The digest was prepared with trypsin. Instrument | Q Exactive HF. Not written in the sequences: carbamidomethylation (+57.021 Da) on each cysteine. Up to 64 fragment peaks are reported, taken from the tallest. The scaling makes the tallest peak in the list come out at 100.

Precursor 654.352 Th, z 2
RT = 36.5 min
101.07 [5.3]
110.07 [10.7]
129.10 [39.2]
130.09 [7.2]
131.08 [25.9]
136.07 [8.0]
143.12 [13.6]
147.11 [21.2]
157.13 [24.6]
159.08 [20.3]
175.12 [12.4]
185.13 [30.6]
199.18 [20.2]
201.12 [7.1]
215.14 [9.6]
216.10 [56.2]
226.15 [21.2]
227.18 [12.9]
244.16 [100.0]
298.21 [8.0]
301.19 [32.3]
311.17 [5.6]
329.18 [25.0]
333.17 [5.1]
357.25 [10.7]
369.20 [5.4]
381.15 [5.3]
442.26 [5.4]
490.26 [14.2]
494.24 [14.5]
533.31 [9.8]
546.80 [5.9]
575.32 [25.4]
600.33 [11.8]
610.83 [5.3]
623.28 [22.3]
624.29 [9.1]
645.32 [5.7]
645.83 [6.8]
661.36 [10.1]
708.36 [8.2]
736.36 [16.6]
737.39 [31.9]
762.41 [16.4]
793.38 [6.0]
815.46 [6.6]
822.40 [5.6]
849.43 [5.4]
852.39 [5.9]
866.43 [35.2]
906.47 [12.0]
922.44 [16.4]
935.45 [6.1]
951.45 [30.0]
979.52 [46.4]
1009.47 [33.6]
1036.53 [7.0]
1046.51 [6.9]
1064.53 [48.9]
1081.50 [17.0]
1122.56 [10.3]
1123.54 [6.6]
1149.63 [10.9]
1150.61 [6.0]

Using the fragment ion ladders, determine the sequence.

The precursor at m/z 654.352, charge 2+, has a neutral mass of 1306.689 Da.

y ladder, read from the C-terminal end, beginning with water plus a proton (19.018):
y1 147.11: +128.09 = K
y2 244.16: +97.05 = P
y3 357.25: +113.09 = L/I
y5 600.33: +243.08 = maybe D + Q, or E + N; order not shown
y6 737.39: +137.06 = H
y7 866.43: +129.04 = E
y8 979.52: +113.09 = L/I
y10 1149.63: +170.11 = maybe A + V, or G + L/I; order not shown
Mass difference, last y ion to MH+: 158.07 = maybe A + S, or G + T; order not shown

b ladder as read from the N-terminus, with a proton (1.007) as the base:
b2 159.08: +158.07 = maybe A + S, or G + T; order not shown
b3 216.10: +57.02 = G
b4 329.18: +113.08 = L/I
b5 442.26: +113.08 = L/I
b7 708.36: +266.10 = maybe E + H; order not shown
b8 822.40: +114.04 = N
b9 951.45: +129.05 = E
b10 1064.53: +113.08 = L/I
Last b ion to whole peptide (MH+, less water): 225.16 = maybe K + P; order not shown

That gives [158.07]GLLEHNELPK; these steps do not settle the rest. Read L as L or I.

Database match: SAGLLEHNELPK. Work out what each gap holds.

SA accounts for the 158.07 gap (calc. 158.069).
Whole peptide: calculated 1306.688 Da, measured 1306.689.

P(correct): 99%
Fragment annotation:
  110.07 imm(H)
  129.10 y1-18
  130.09 y1-17
  131.08 a2
  147.11 y1
  159.08 b2
  199.18 internal LL-28
  216.10 b3
  226.15 y2-18
  227.18 internal LL
  244.16 y2
  301.19 a4
  311.17 b4-18
  329.18 b4
  357.25 y3
  369.20 y6^2+
  381.15 internal EHN
  442.26 b5
  490.26 y8^2+
  494.24 internal LEHN
  546.80 y9^2+
  575.32 y10^2+
  600.33 y5
  610.83 y11^2+
  645.83 precursor-17^2+
  708.36 b7
  737.39 y6
  822.40 b8
  866.43 y7
  951.45 b9
  979.52 y8
  1064.53 b10
  1149.63 y10
Further peaks fit a co-eluting peptide: ALLSCTQSTAVR (2+), giving y1 175.12, b2 185.13, b3 298.21, y5 533.31, y6 661.36, y7 762.41, y8 922.44, y9 1009.47, y10 1122.56